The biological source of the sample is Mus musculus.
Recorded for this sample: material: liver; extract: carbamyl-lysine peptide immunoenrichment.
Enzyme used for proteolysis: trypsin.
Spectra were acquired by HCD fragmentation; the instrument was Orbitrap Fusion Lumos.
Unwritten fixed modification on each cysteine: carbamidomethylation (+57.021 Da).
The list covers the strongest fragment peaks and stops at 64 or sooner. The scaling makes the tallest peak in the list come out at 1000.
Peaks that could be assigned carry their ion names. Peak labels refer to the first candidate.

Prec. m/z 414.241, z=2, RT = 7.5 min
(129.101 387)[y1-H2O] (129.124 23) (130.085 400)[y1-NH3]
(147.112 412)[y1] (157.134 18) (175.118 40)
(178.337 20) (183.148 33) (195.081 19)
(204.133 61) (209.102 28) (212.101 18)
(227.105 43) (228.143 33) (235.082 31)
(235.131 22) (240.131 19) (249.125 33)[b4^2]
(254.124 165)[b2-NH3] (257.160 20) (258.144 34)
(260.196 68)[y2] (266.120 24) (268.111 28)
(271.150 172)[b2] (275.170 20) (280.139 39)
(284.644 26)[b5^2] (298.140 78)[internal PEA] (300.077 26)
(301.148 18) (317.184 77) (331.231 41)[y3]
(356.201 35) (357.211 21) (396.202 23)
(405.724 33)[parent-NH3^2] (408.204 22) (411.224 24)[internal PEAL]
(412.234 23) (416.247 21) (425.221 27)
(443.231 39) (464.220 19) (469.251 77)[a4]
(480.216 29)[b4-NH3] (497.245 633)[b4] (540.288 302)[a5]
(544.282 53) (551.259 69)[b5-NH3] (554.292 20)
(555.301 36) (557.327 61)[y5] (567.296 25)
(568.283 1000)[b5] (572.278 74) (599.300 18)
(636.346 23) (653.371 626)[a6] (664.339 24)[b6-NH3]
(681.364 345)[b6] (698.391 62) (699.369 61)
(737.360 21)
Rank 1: NRPEALK
Match confidence: 95%
Alternatives: nothing close
Chemical formula: C35H62N12O11
Explained intensity: 79%
Cleavages seen: 4 of 6
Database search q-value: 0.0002
Source protein: Methionine-R-sulfoxide reductase B1 (Msrb1, Q9JLC3)
Residues: 62-68
Observed mass: 826.467 Da
Stretches of unproven order: N1-R2, P3-E4